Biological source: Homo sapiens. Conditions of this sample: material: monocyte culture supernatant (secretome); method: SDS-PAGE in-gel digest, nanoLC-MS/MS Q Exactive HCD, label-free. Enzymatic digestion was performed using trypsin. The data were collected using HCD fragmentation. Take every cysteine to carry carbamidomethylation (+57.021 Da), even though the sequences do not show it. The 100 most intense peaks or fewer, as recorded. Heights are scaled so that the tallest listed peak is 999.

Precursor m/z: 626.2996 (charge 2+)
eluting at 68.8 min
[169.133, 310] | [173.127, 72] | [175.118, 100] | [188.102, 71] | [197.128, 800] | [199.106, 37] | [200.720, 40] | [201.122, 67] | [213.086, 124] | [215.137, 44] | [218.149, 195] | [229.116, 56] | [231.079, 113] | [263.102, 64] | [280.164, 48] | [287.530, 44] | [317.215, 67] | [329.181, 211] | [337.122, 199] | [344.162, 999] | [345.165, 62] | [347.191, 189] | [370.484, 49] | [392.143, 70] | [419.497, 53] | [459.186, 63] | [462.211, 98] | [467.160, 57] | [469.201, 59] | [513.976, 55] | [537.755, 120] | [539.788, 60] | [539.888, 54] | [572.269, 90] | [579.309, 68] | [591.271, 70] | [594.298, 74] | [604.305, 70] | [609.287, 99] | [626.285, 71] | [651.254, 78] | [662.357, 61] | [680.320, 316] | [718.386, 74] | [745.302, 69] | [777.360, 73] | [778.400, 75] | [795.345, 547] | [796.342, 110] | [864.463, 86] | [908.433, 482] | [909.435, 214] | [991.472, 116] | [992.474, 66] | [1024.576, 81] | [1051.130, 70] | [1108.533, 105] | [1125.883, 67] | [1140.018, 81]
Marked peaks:
ion	m/z
y2	218.15
y3	347.19
y4	462.21
y5	609.29
y6	680.32
y7	795.35
y8	908.43
b3	344.16
b5	572.27
y2-NH3	201.12
y3-H2O	329.18
y5-H2O	591.27
int ID	229.12
int FD	263.10
int FDE	392.14
b3 13C	345.17
y7 13C	796.34
y8 13C	909.44
Candidate sequences:
- (+42.01)-LGMIDAFDEAK, probability 99%
Modified residues: acetylation on the N-terminus
Molecular formula: C55H86N12O19S
Calculated mass: 1250.5853 Da
Precursor mass error: -0.5 ppm
Matched intensity: 49%
Bonds covered: 7 of 10
From protein: Serpin B8 (SERPINB8, P50452)
Location: 286-296